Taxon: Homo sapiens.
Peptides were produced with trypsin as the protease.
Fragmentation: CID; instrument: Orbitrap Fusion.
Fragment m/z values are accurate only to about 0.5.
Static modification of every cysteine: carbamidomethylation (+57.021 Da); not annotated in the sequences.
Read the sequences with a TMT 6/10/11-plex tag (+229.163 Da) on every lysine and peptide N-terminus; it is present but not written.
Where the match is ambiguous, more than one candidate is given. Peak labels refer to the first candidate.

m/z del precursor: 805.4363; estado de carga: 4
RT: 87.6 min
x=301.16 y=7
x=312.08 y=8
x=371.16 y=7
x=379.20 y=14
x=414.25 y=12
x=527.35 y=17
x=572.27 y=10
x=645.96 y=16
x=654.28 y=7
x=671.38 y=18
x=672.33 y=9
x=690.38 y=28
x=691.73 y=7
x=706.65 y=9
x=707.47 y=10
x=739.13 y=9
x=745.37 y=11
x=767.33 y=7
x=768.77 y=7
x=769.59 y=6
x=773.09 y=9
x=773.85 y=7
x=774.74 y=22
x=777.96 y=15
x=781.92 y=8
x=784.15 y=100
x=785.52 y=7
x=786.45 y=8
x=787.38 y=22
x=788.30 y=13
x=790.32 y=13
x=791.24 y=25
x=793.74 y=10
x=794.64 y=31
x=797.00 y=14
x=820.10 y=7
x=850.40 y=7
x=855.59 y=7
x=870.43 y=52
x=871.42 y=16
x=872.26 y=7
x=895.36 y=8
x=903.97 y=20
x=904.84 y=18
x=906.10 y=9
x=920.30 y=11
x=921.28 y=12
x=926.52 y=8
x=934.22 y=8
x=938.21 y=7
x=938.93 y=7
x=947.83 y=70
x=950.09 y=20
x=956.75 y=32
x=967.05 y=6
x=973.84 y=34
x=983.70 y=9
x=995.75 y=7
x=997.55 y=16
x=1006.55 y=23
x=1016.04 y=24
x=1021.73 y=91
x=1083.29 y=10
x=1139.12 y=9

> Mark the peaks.
- y3, 379.20
- y8, 870.43
- y15++, 791.24
- y17++, 903.97
- y24+++, 850.40
- y27+++, 950.09
- y28+++, 973.84
- b1, 301.16
- b4, 572.27
- b5, 671.38
- b8, 926.52
- b9, 983.70
- b14++, 820.10
- b16++, 906.10
- b17++, 956.75
- b21+++ or b6, 784.15
- b26+++ or b17-H2O++, 947.83
- b5 iso1, 672.33
- y8 iso1, 871.42

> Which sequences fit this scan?
AASIVLAAGWSRPETATPPSRPPPAEGFR
Est. probability: 99%

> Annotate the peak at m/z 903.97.
Assignment for m/z 903.97: y17++, i.e. the last 17 residues (PETATPPSRPPPAEGFR), charge 2+.

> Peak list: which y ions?
y3, y8, y15, y17, y24, y27 and y28.

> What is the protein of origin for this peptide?
Acyl-coenzyme A diphosphatase NUDT19 (NUDT19, A8MXV4), residues 15 to 43.

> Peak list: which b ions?
b1, b4, b5, b8, b9, b14, b16 and b17.